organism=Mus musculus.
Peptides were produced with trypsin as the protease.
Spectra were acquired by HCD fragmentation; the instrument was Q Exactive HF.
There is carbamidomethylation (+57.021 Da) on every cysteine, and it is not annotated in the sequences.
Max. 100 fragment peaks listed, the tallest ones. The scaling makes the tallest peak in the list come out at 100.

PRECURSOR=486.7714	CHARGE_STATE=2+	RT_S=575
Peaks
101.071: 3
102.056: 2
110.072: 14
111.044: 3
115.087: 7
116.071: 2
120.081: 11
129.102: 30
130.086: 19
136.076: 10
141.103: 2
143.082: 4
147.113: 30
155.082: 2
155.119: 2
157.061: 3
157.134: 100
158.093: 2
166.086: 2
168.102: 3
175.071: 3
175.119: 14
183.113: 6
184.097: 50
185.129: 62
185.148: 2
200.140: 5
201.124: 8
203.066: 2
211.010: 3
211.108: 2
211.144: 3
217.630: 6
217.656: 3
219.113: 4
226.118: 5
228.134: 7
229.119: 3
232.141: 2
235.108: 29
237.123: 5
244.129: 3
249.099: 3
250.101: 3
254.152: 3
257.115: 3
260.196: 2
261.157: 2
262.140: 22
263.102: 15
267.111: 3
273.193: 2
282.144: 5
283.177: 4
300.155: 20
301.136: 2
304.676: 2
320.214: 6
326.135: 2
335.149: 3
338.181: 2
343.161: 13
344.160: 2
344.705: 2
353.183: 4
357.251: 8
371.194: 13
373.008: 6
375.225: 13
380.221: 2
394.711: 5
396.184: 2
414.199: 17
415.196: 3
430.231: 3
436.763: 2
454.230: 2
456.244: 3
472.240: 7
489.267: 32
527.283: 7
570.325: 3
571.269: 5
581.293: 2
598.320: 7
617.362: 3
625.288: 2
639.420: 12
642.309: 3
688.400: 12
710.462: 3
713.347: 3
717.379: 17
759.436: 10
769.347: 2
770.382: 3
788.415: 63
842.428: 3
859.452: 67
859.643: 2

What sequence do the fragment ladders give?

The precursor ion at m/z 486.7714 carries charge 2+, so its neutral mass is 971.528 Da.

y ladder as read from the C-terminus, with water plus a proton (19.018) as the base:
y1 147.113: +128.095 = K
y2 262.140: +115.027 = D
y3 375.225: +113.085 = L/I
y4 489.267: +114.042 = N
y? 717.379: +228.112 = a gap, perhaps D + L/I, or E + V, or M + P
y? 788.415: +71.036 = A
y? 859.452: +71.037 = A
From the end of the y ladder to the whole peptide (MH+): 113.08 = L/I

b series from the N-terminal end, starting value H+ (1.007):
b2 185.129: +184.122 = a gap, perhaps A + L/I
b? 598.320: +413.191 = a gap, not read here
Whole peptide (MH+, less water) minus the last b ion: 356.20 = a gap, not read here

These steps get as far as LAA<gap 228.112>NLDK, leaving the gaps open. L is written for L/I.

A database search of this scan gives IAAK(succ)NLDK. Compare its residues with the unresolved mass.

- K(succ): calculated 228.111, observed 228.112
Calculated mass 971.529 Da; observed 971.528 Da.

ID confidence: 90%
Annotation: 115.087 [int(AA-CO)], 129.102 [y1-H2O], 130.086 [y1-NH3], 143.082 [int(AA)], 147.113 [y1], 157.134 [a2], 185.129 [b2], 200.140 [int(NL-CO)], 201.124 [int(LD-CO)], 228.134 [int(NL)], 229.119 [int(LD)], 244.129 [y2-H2O], 262.140 [y2], 300.155 [int(AK(succ))], 343.161 [int(K(succ)N)], 371.194 [int(AAK(succ))], 375.225 [y3], 394.711 [y6++], 414.199 [int(AK(succ)N)], 430.231 [y7++], 456.244 [int(K(succ)NL)], 472.240 [y4-NH3], 489.267 [y4], 527.283 [int(AK(succ)NL)], 570.325 [a5], 571.269 [int(K(succ)NLD)], 581.293 [b5-NH3], 598.320 [b5], 717.379 [y5], 788.415 [y6], 842.428 [y7-NH3], 859.452 [y7]